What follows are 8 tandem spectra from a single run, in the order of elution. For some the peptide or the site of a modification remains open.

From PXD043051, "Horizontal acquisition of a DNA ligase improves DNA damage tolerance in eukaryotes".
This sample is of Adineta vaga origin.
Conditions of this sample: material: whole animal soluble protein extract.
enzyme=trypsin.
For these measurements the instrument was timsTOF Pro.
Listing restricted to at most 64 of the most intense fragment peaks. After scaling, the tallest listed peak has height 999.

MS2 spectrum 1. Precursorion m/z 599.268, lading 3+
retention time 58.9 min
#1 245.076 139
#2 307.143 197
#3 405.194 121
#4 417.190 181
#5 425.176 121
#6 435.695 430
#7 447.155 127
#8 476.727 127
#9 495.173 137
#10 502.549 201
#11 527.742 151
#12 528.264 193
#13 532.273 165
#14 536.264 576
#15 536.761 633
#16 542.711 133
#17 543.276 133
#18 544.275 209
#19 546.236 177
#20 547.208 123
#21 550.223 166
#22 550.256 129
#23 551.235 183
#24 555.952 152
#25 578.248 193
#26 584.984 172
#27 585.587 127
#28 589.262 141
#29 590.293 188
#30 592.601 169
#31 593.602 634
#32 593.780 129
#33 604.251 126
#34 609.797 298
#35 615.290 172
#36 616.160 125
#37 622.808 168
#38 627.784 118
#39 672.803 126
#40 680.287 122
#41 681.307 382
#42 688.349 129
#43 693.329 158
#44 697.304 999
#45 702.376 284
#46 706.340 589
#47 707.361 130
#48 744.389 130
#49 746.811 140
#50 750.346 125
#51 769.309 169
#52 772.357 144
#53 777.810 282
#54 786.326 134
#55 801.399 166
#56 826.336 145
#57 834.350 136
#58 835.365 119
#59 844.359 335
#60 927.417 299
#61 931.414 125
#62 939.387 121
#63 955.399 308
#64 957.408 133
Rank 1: KIGDEYYT(-h2o)FFDQC(cam)K (90%)
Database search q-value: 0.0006
Precursor neutral mass: 1794.782 Da
Fragment ions:
#1 245.076 139 ?
#2 307.143 197 y2
#3 405.194 121 ?
#4 417.190 181 y3-H2O
#5 425.176 121 ?
#6 435.695 430 ?
#7 447.155 127 ?
#8 476.727 127 b8++
#9 495.173 137 ?
#10 502.549 201 ?
#11 527.742 151 ?
#12 528.264 193 ?
#13 532.273 165 ?
#14 536.264 576 ?
#15 536.761 633 ?
#16 542.711 133 ?
#17 543.276 133 b5
#18 544.275 209 ?
#19 546.236 177 ?
#20 547.208 123 ?
#21 550.223 166 y4
#22 550.256 129 b9++
#23 551.235 183 ?
#24 555.952 152 ?
#25 578.248 193 ?
#26 584.984 172 ?
#27 585.587 127 ?
#28 589.262 141 ?
#29 590.293 188 ?
#30 592.601 169 ?
#31 593.602 634 precursor-NH3+++
#32 593.780 129 ?
#33 604.251 126 ?
#34 609.797 298 ?
#35 615.290 172 b10-NH3++
#36 616.160 125 ?
#37 622.808 168 ?
#38 627.784 118 ?
#39 672.803 126 b11-NH3++
#40 680.287 122 ?
#41 681.307 382 b11++
#42 688.349 129 ?
#43 693.329 158 ?
#44 697.304 999 y5
#45 702.376 284 ?
#46 706.340 589 b6
#47 707.361 130 ?
#48 744.389 130 ?
#49 746.811 140 ?
#50 750.346 125 ?
#51 769.309 169 y12-NH3++
#52 772.357 144 ?
#53 777.810 282 y12++
#54 786.326 134 ?
#55 801.399 166 ?
#56 826.336 145 ?
#57 834.350 136 y13++
#58 835.365 119 ?
#59 844.359 335 y6
#60 927.417 299 y7
#61 931.414 125 ?
#62 939.387 121 ?
#63 955.399 308 ?
#64 957.408 133 ?

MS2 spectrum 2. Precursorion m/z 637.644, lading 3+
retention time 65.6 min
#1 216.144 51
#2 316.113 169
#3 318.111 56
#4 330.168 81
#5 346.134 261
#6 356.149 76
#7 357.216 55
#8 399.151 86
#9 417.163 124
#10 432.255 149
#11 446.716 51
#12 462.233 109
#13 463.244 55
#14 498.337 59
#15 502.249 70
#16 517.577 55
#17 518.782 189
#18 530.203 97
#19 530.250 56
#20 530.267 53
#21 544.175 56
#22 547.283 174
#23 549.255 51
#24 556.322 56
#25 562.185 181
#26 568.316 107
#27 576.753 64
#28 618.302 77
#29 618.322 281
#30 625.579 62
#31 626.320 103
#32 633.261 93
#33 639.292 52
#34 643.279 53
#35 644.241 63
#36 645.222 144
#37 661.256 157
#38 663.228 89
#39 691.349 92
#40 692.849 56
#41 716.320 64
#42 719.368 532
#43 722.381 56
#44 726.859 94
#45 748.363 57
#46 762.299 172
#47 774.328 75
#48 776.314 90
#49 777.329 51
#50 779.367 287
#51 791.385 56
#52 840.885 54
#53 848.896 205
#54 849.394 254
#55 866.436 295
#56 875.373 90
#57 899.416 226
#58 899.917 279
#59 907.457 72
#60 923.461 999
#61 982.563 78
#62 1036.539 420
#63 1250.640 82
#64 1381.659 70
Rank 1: LTDEAMDVLGFTADEK(fo)K (15%) or LTDEAMDVLGFT(fo)ADEKK (10%)
The doubt is over which residue is modified.
Precursor neutral mass: 1909.910 Da
Fragment ions (best match):
#1 216.144 51 ?
#2 316.113 169 ?
#3 318.111 56 ?
#4 330.168 81 b3
#5 346.134 261 ?
#6 356.149 76 ?
#7 357.216 55 ?
#8 399.151 86 ?
#9 417.163 124 internal TDEA
#10 432.255 149 y3
#11 446.716 51 ?
#12 462.233 109 y8++
#13 463.244 55 ?
#14 498.337 59 ?
#15 502.249 70 ?
#16 517.577 55 ?
#17 518.782 189 y9++
#18 530.203 97 ?
#19 530.250 56 b5
#20 530.267 53 ?
#21 544.175 56 ?
#22 547.283 174 y4
#23 549.255 51 ?
#24 556.322 56 ?
#25 562.185 181 ?
#26 568.316 107 y10++
#27 576.753 64 ?
#28 618.302 77 y5
#29 618.322 281 ?
#30 625.579 62 ?
#31 626.320 103 ?
#32 633.261 93 ?
#33 639.292 52 ?
#34 643.279 53 b6-H2O
#35 644.241 63 ?
#36 645.222 144 ?
#37 661.256 157 ?
#38 663.228 89 ?
#39 691.349 92 y12++
#40 692.849 56 ?
#41 716.320 64 ?
#42 719.368 532 y6
#43 722.381 56 ?
#44 726.859 94 y13++
#45 748.363 57 ?
#46 762.299 172 ?
#47 774.328 75 ?
#48 776.314 90 b7
#49 777.329 51 ?
#50 779.367 287 ?
#51 791.385 56 y14++
#52 840.885 54 ?
#53 848.896 205 y15++
#54 849.394 254 y7-NH3
#55 866.436 295 y7
#56 875.373 90 b8
#57 899.416 226 y16++
#58 899.917 279 y16++ isotope
#59 907.457 72 ?
#60 923.461 999 y8
#61 982.563 78 ?
#62 1036.539 420 y9
#63 1250.640 82 y11
#64 1381.659 70 y12

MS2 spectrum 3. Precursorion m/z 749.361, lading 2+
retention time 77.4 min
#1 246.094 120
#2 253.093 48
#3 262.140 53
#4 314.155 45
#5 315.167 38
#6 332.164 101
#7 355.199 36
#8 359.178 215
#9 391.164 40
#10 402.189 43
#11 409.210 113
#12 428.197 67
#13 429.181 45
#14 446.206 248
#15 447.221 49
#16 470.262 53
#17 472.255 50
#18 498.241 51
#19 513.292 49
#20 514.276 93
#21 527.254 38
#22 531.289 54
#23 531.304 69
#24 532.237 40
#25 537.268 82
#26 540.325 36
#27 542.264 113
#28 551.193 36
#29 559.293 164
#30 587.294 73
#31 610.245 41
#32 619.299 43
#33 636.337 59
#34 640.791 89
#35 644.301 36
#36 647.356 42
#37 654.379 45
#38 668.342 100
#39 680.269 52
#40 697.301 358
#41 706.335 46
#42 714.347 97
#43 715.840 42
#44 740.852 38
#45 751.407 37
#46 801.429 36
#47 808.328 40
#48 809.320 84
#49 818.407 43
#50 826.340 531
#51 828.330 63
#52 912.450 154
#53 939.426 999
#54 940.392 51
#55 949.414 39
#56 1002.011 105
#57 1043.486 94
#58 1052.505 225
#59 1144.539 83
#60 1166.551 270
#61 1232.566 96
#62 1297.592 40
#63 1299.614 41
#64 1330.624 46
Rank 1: unknown
Precursor neutral mass: 1496.707 Da

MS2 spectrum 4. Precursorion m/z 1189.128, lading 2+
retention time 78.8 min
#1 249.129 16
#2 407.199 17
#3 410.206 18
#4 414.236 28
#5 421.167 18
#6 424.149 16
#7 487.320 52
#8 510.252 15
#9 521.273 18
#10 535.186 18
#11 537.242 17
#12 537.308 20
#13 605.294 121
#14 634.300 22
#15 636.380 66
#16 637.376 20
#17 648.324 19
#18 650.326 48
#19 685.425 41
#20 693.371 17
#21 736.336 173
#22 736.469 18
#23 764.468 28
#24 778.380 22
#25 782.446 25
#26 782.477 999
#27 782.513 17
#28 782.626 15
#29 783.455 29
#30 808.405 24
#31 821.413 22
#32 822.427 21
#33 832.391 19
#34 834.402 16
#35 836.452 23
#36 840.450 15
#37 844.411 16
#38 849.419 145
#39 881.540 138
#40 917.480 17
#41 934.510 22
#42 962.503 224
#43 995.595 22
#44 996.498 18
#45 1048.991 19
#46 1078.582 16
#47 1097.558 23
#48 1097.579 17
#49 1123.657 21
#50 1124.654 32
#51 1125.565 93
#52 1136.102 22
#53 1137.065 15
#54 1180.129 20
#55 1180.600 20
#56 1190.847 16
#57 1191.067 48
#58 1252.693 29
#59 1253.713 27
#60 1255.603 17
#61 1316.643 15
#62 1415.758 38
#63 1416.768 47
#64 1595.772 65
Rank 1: LGQE(me)YMLIYEQNVPPTQLVK (75%)
Precursor neutral mass: 2376.241 Da
Fragment ions:
#1 249.129 16 ?
#2 407.199 17 ?
#3 410.206 18 ?
#4 414.236 28 ?
#5 421.167 18 ?
#6 424.149 16 ?
#7 487.320 52 y4
#8 510.252 15 ?
#9 521.273 18 ?
#10 535.186 18 ?
#11 537.242 17 ?
#12 537.308 20 internal PPTQL
#13 605.294 121 b5
#14 634.300 22 ?
#15 636.380 66 ?
#16 637.376 20 ?
#17 648.324 19 ?
#18 650.326 48 ?
#19 685.425 41 y6
#20 693.371 17 ?
#21 736.336 173 b6
#22 736.469 18 ?
#23 764.468 28 y7-H2O
#24 778.380 22 ?
#25 782.446 25 ?
#26 782.477 999 y7
#27 782.513 17 ?
#28 782.626 15 ?
#29 783.455 29 ?
#30 808.405 24 ?
#31 821.413 22 ?
#32 822.427 21 ?
#33 832.391 19 b7-NH3
#34 834.402 16 ?
#35 836.452 23 ?
#36 840.450 15 ?
#37 844.411 16 ?
#38 849.419 145 b7
#39 881.540 138 y8
#40 917.480 17 ?
#41 934.510 22 a8
#42 962.503 224 b8
#43 995.595 22 y9
#44 996.498 18 ?
#45 1048.991 19 ?
#46 1078.582 16 ?
#47 1097.558 23 ?
#48 1097.579 17 a9
#49 1123.657 21 y10
#50 1124.654 32 ?
#51 1125.565 93 b9
#52 1136.102 22 ?
#53 1137.065 15 ?
#54 1180.129 20 precursor-H2O++
#55 1180.600 20 ?
#56 1190.847 16 ?
#57 1191.067 48 ?
#58 1252.693 29 y11
#59 1253.713 27 ?
#60 1255.603 17 ?
#61 1316.643 15 ?
#62 1415.758 38 y12
#63 1416.768 47 y12 isotope
#64 1595.772 65 b13

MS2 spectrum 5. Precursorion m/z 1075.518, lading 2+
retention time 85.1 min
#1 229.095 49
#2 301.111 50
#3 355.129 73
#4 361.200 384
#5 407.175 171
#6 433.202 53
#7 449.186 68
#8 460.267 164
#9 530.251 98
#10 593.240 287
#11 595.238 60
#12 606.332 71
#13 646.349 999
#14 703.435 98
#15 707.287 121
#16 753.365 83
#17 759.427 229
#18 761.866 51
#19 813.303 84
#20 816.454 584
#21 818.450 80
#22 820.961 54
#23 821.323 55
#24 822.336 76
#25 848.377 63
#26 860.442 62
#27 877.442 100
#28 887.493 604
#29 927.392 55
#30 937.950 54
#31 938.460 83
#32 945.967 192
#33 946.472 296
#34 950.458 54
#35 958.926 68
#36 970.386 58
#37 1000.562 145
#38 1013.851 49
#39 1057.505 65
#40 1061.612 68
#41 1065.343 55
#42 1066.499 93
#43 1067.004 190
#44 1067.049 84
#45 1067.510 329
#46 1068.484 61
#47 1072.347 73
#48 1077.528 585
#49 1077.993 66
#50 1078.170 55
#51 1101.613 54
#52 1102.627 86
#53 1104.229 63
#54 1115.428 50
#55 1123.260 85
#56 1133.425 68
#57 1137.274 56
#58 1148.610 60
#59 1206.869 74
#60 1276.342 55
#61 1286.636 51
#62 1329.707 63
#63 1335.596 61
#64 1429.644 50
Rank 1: C(cam)VFGENNNNTIAGIWVWR (99%)
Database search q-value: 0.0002
Precursor neutral mass: 2149.021 Da
Fragment ions:
#1 229.095 49 internal NN
#2 301.111 50 ?
#3 355.129 73 ?
#4 361.200 384 y2
#5 407.175 171 b3
#6 433.202 53 ?
#7 449.186 68 ?
#8 460.267 164 y3
#9 530.251 98 ?
#10 593.240 287 b5
#11 595.238 60 ?
#12 606.332 71 ?
#13 646.349 999 y4
#14 703.435 98 ?
#15 707.287 121 b6
#16 753.365 83 ?
#17 759.427 229 y5
#18 761.866 51 ?
#19 813.303 84 ?
#20 816.454 584 y6
#21 818.450 80 ?
#22 820.961 54 ?
#23 821.323 55 b7
#24 822.336 76 ?
#25 848.377 63 ?
#26 860.442 62 ?
#27 877.442 100 ?
#28 887.493 604 y7
#29 927.392 55 ?
#30 937.950 54 ?
#31 938.460 83 ?
#32 945.967 192 y16++
#33 946.472 296 y16++ isotope
#34 950.458 54 ?
#35 958.926 68 ?
#36 970.386 58 ?
#37 1000.562 145 y8
#38 1013.851 49 ?
#39 1057.505 65 ?
#40 1061.612 68 ?
#41 1065.343 55 ?
#42 1066.499 93 precursor-H2O++
#43 1067.004 190 precursor-NH3++
#44 1067.049 84 ?
#45 1067.510 329 precursor-NH3++ isotope
#46 1068.484 61 ?
#47 1072.347 73 ?
#48 1077.528 585 ?
#49 1077.993 66 ?
#50 1078.170 55 ?
#51 1101.613 54 y9
#52 1102.627 86 ?
#53 1104.229 63 ?
#54 1115.428 50 ?
#55 1123.260 85 ?
#56 1133.425 68 b10-NH3
#57 1137.274 56 ?
#58 1148.610 60 ?
#59 1206.869 74 ?
#60 1276.342 55 ?
#61 1286.636 51 ?
#62 1329.707 63 y11
#63 1335.596 61 ?
#64 1429.644 50 ?

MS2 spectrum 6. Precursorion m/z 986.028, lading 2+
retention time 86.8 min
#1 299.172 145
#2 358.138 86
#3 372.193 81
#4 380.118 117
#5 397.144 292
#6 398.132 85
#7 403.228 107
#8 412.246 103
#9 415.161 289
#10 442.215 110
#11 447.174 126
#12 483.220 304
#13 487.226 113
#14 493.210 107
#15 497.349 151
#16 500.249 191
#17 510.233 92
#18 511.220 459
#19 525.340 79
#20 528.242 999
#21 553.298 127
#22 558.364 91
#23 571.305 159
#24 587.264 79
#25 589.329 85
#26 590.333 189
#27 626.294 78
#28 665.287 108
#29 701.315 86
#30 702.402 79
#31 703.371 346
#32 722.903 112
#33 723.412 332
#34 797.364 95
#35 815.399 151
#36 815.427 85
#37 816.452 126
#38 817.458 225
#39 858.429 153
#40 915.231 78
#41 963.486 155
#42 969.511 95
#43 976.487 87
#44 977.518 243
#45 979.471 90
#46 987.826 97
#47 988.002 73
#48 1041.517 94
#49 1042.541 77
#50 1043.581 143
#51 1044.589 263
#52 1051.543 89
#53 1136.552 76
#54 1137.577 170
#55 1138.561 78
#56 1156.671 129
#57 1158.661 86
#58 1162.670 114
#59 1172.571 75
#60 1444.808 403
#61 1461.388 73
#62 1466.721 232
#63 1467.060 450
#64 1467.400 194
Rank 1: INLTEDQINLINSVIDR as its M+1 isotope (85%) or INLTEDQ(deam)INLINSVIDR (10%)
Deamidation and a 13C precursor both add about 1 Da.
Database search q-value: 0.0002
Precursor neutral mass: 1970.041 Da (M+1 peak)
Fragment ions (best match):
#1 299.172 145 ?
#2 358.138 86 ?
#3 372.193 81 ?
#4 380.118 117 ?
#5 397.144 292 ?
#6 398.132 85 ?
#7 403.228 107 y3
#8 412.246 103 ?
#9 415.161 289 ?
#10 442.215 110 ?
#11 447.174 126 ?
#12 483.220 304 ?
#13 487.226 113 ?
#14 493.210 107 ?
#15 497.349 151 ?
#16 500.249 191 ?
#17 510.233 92 ?
#18 511.220 459 ?
#19 525.340 79 ?
#20 528.242 999 ?
#21 553.298 127 b5-H2O
#22 558.364 91 ?
#23 571.305 159 b5
#24 587.264 79 ?
#25 589.329 85 y5
#26 590.333 189 y5 isotope
#27 626.294 78 ?
#28 665.287 108 ?
#29 701.315 86 ?
#30 702.402 79 ?
#31 703.371 346 y6
#32 722.903 112 ?
#33 723.412 332 ?
#34 797.364 95 b7-NH3
#35 815.399 151 ?
#36 815.427 85 y14++
#37 816.452 126 y7
#38 817.458 225 y7 isotope
#39 858.429 153 ?
#40 915.231 78 ?
#41 963.486 155 ?
#42 969.511 95 ?
#43 976.487 87 ?
#44 977.518 243 ?
#45 979.471 90 ?
#46 987.826 97 ?
#47 988.002 73 ?
#48 1041.517 94 b9
#49 1042.541 77 ?
#50 1043.581 143 y9
#51 1044.589 263 y9 isotope
#52 1051.543 89 ?
#53 1136.552 76 ?
#54 1137.577 170 b10-NH3
#55 1138.561 78 ?
#56 1156.671 129 y10
#57 1158.661 86 ?
#58 1162.670 114 ?
#59 1172.571 75 ?
#60 1444.808 403 ?
#61 1461.388 73 ?
#62 1466.721 232 ?
#63 1467.060 450 ?
#64 1467.400 194 ?

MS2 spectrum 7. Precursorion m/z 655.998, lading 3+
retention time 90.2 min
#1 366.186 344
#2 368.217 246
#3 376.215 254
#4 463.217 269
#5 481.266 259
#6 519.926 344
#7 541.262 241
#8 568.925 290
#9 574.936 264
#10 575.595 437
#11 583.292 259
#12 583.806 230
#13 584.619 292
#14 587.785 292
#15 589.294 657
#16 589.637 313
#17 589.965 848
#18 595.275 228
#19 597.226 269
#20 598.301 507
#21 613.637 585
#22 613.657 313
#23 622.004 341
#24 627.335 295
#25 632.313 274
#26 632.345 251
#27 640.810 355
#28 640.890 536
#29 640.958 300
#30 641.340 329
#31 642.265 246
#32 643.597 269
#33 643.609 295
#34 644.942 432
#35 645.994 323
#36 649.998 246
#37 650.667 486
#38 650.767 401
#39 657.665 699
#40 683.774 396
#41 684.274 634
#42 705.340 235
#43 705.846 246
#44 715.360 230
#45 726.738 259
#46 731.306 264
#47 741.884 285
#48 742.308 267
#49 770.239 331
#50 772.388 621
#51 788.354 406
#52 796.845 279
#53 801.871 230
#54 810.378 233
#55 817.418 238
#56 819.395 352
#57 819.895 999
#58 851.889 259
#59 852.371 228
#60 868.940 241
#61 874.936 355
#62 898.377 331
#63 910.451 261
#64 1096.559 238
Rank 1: unidentified
Precursor neutral mass: 1964.972 Da

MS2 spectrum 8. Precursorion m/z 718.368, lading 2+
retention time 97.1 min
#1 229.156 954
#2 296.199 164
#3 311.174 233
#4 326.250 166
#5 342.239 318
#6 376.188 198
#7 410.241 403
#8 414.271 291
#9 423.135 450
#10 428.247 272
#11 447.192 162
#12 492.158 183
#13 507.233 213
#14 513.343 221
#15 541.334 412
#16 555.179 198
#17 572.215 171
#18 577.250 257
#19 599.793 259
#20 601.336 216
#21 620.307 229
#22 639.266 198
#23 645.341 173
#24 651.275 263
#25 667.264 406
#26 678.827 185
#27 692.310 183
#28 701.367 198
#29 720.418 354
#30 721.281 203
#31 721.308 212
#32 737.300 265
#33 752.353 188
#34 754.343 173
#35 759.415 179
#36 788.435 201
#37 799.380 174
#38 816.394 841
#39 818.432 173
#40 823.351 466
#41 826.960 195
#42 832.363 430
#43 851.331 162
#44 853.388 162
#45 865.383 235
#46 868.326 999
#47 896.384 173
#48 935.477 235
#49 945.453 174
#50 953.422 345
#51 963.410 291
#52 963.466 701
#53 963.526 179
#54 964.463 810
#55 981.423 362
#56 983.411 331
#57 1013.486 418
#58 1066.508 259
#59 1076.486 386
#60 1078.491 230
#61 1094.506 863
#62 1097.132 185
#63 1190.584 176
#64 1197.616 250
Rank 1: ILSAGVC(cam)DFMLPL (99%)
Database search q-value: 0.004
Precursor neutral mass: 1434.721 Da
Fragment ions:
#1 229.156 954 y2
#2 296.199 164 b3-H2O
#3 311.174 233 ?
#4 326.250 166 ?
#5 342.239 318 y3
#6 376.188 198 ?
#7 410.241 403 ?
#8 414.271 291 ?
#9 423.135 450 internal C(cam)DF
#10 428.247 272 ?
#11 447.192 162 ?
#12 492.158 183 ?
#13 507.233 213 ?
#14 513.343 221 a6
#15 541.334 412 b6
#16 555.179 198 ?
#17 572.215 171 ?
#18 577.250 257 ?
#19 599.793 259 ?
#20 601.336 216 ?
#21 620.307 229 ?
#22 639.266 198 ?
#23 645.341 173 ?
#24 651.275 263 ?
#25 667.264 406 ?
#26 678.827 185 ?
#27 692.310 183 ?
#28 701.367 198 b7
#29 720.418 354 ?
#30 721.281 203 ?
#31 721.308 212 ?
#32 737.300 265 ?
#33 752.353 188 ?
#34 754.343 173 ?
#35 759.415 179 ?
#36 788.435 201 ?
#37 799.380 174 ?
#38 816.394 841 b8
#39 818.432 173 ?
#40 823.351 466 ?
#41 826.960 195 ?
#42 832.363 430 ?
#43 851.331 162 ?
#44 853.388 162 ?
#45 865.383 235 ?
#46 868.326 999 ?
#47 896.384 173 ?
#48 935.477 235 ?
#49 945.453 174 b9-H2O
#50 953.422 345 ?
#51 963.410 291 ?
#52 963.466 701 b9
#53 963.526 179 ?
#54 964.463 810 b9 isotope
#55 981.423 362 ?
#56 983.411 331 ?
#57 1013.486 418 ?
#58 1066.508 259 a10
#59 1076.486 386 b10-H2O
#60 1078.491 230 ?
#61 1094.506 863 b10
#62 1097.132 185 ?
#63 1190.584 176 ?
#64 1197.616 250 ?